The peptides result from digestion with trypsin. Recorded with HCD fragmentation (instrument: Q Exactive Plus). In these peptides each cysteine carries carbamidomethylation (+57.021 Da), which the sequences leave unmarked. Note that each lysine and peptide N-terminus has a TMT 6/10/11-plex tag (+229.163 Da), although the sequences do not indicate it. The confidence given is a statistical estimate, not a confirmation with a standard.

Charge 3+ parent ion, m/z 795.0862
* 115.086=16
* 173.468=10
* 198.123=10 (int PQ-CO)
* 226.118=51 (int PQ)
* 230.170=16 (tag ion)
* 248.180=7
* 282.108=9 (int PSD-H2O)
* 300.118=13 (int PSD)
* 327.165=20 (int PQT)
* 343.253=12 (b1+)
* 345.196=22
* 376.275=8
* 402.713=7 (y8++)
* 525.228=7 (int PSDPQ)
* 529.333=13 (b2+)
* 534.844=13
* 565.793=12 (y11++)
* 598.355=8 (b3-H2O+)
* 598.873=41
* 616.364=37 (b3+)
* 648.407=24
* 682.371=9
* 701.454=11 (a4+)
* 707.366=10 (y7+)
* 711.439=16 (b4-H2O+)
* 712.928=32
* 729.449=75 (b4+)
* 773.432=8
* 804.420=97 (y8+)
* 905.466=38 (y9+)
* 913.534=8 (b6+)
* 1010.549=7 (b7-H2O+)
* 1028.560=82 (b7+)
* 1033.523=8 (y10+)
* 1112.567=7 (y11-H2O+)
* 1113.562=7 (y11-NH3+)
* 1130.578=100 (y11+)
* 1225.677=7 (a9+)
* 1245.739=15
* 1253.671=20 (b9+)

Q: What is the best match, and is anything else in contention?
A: {"LWSLPSDPQPQTPGSSITSR": "very strong"}